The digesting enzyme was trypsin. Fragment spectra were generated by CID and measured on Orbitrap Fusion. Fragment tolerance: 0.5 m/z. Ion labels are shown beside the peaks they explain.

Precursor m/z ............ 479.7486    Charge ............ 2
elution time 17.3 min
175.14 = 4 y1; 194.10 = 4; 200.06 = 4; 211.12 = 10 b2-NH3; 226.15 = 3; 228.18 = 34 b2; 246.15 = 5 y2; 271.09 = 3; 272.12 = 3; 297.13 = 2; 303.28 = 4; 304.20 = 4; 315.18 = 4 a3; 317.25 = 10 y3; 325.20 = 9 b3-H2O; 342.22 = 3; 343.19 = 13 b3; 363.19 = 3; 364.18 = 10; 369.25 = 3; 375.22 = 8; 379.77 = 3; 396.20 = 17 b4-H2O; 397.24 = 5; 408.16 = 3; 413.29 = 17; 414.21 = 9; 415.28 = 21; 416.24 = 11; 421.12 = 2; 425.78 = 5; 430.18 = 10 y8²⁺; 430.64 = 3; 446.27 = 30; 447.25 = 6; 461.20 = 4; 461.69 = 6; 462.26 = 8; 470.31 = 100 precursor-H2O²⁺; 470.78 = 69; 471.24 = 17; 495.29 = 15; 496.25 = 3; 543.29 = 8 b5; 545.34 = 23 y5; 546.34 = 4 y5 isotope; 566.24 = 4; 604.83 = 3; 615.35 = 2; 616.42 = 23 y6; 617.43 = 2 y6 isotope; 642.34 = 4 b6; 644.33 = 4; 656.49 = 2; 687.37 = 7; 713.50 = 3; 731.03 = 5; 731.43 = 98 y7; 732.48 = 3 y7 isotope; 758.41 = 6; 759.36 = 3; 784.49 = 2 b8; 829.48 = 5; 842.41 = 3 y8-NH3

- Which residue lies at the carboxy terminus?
  The residue is arginine (R).

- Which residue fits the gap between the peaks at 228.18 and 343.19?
  The gap amounts to 115.01; the matching residue is aspartate (D) at residue mass 115.03.

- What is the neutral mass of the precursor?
  Subtract 1.00728 from the m/z and multiply the result by 2: 957.483 Da.

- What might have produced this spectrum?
  VQDAEVAAR (near certain)

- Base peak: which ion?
  The ion precursor-H2O²⁺ gives the peak at m/z 470.31; it corresponds to the whole peptide after loss of water.

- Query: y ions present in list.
  y1, y2, y3, y5, y6, y7 and y8.